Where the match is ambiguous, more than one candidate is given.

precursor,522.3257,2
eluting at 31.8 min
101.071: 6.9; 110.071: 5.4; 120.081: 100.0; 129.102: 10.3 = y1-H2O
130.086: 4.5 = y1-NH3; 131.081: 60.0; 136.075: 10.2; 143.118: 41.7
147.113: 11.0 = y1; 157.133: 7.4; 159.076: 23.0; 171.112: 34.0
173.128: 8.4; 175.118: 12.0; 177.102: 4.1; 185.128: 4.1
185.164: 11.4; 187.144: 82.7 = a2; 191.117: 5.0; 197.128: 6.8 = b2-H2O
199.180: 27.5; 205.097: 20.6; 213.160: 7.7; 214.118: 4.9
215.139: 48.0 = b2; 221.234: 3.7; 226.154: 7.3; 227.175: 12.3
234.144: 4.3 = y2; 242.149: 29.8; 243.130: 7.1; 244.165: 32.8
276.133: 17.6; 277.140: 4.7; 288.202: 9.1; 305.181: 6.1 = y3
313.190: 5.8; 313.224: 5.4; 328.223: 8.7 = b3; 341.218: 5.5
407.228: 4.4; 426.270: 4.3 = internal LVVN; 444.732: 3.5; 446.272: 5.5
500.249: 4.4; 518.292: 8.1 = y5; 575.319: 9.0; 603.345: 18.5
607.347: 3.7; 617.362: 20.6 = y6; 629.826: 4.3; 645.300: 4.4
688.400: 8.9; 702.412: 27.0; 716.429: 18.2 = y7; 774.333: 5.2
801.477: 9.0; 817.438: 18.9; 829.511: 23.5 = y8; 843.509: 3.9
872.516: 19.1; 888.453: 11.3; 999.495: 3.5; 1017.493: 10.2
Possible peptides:
- TLLVVNVASK (secure)
Mods: none | Precursor error: -1.7 ppm | Matched intensity: 27% | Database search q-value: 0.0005 | Protein's organism: Arabidopsis thaliana
Likely also present: SAFGAIESGHSLYPK, 3+, precursor 521.93. Ions: 159.076 (b2), 244.165 (y2), 407.228 (y3), 607.347 (y5), 888.453 (y8), 1017.493 (y9)

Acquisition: Species: Arabidopsis thaliana. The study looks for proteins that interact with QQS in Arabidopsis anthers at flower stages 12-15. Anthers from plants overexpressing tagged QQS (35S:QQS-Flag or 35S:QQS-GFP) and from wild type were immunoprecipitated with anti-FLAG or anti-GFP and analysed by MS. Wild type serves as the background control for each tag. The digestion used trypsin. The fragmentation method was HCD, and the measurements were made on LTQ.